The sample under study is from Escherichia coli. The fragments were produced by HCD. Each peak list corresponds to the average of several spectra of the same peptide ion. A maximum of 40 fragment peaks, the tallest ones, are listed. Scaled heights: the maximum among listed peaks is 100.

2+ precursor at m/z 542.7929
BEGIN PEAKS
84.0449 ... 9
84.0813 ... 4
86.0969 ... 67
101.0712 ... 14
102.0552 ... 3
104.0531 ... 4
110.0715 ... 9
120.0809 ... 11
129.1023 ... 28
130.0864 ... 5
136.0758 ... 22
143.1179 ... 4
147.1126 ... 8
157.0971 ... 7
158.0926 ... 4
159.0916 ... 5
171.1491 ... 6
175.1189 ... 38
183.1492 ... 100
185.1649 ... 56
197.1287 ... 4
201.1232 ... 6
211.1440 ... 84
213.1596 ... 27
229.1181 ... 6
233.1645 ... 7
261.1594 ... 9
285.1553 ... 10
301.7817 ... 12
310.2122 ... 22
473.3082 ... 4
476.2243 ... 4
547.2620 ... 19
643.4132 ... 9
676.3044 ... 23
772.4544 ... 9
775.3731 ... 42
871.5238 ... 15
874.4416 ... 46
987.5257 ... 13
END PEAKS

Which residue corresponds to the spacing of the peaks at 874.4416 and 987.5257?
The gap is 113.0841, which matches leucine or isoleucine (L/I), residue mass 113.0841.

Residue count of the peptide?
The peptide is 9 residues long.

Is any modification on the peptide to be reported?
No modification to report.

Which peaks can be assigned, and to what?
m/z 175.1189: y1
m/z 476.2243: y3
m/z 547.2620: y4
m/z 676.3044: y5
m/z 775.3731: y6
m/z 874.4416: y7
m/z 987.5257: y8
m/z 211.1440: b2
m/z 310.2122: b3
m/z 158.0926: y1-NH3
m/z 183.1492: a2
m/z 185.1649: internal-LV-CO
m/z 201.1232: internal-VE-CO
m/z 213.1596: internal-LV
m/z 229.1181: internal-VE
m/z 84.0449: E-H2O immonium
m/z 86.0969: L/I immonium
m/z 102.0552: E immonium
m/z 159.0916: W immonium

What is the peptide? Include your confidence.
1. PLVVEAWDR	99%

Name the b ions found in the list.
b2 and b3.

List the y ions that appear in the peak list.
y1, y3, y4, y5, y6, y7 and y8.

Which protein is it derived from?
Multidrug resistance protein MdtA (mdtA, P76397), residues 257 to 265.